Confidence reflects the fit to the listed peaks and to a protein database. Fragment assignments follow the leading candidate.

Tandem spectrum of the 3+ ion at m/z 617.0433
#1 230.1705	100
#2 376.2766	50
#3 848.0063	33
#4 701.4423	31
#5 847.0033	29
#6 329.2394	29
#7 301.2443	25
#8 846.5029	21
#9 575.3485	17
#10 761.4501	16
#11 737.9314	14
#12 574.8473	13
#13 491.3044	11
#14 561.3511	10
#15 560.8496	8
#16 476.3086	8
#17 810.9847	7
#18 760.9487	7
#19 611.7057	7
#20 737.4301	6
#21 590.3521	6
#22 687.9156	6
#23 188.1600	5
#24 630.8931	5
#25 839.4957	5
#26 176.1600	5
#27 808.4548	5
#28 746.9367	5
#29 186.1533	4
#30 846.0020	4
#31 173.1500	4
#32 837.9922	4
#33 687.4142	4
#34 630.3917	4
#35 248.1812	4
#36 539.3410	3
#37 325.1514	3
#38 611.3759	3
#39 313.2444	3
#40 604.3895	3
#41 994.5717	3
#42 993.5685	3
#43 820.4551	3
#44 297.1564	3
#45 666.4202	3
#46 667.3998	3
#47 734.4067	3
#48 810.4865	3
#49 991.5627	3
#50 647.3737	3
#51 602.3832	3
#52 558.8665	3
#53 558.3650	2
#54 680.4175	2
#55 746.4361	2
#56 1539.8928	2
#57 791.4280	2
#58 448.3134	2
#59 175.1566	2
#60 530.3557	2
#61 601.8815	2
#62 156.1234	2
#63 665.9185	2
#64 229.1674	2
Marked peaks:
376.2766  y1
491.3044  y2
604.3895  y3
701.4423  y4
558.3650  y6++
601.8815  y7++
630.3917  y8++
687.4142  y9++
760.9487  y10++
329.2394  b1
476.3086  b2
590.3521  b3
647.3737  b4
734.4067  b5
791.4280  b6
574.8473  b7++
737.4301  b10++
301.2443  a1
448.3134  a2
611.3759  precursor-NH3+++
230.1705  whole tag
558.8665  y6++ M+1
575.3485  b7++ M+1
602.3832  y7++ M+1
611.7057  precursor-NH3+++ M+1
630.8931  y8++ M+1
687.9156  y9++ M+1
ID: [+229.1629]-VFNGSGK[+229.1629]PIDK[+229.1629] 0.99
Elemental formula: C76[13C]12H144N17[15N]3O22
Calculated monoisotopic mass: 1848.1078 Da
Precursor mass error: +0.2 ppm
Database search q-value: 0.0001
Protein match: V-type proton ATPase subunit B (Vha55, P31409)
Taxon: Drosophila melanogaster

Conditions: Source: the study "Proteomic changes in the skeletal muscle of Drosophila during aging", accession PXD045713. The sample was obtained from Drosophila melanogaster. Experimental condition: run type: fraction series; strain: w1118; material: thorax (skeletal muscle), male; mixed conditions: age 1 week and 8 weeks; fraction: 6. For digestion, trypsin was used. Acquisition: HCD on Orbitrap Fusion.